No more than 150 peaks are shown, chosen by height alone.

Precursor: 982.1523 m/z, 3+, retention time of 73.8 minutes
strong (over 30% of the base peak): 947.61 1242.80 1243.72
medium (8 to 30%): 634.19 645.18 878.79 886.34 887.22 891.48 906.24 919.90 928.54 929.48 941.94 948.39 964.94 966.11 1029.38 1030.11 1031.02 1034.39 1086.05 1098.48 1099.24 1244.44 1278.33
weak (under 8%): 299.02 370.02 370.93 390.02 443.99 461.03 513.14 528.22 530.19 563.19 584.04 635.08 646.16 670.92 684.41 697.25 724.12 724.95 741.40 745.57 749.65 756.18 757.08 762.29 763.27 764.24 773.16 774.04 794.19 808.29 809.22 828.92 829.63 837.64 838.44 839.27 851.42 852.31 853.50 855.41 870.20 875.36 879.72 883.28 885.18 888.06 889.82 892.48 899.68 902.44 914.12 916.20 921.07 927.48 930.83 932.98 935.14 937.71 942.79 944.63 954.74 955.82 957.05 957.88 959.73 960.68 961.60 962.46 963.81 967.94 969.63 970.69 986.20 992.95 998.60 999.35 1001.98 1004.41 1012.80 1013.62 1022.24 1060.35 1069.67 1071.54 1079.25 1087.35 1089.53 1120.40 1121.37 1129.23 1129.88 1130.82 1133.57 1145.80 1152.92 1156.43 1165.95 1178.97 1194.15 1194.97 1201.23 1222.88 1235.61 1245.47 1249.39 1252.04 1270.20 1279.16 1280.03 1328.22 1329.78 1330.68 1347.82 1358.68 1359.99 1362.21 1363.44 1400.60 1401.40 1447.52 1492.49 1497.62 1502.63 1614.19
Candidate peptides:
- DNC(+57.02)APESIEFPVSE(+57.02)AQILEARPLSSK (0.25)
- DNC(+57.02)APESIEFPVSEAQILE(+57.02)ARPLSSK (0.10)
Peak annotations (first sequence): 390.02 = b3; 887.22 = b8; 888.06 = b8 isotope; 891.48 = y16++; 906.24 = y24+++; 964.94 = y17++; 1029.38 = b18++ or y18++; 1086.05 = y19++; 1242.80 = y22++; 1278.33 = y23++

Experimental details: Protease used: trypsin. Fragmentation was done with CID. Fragment tolerance: 0.5 m/z.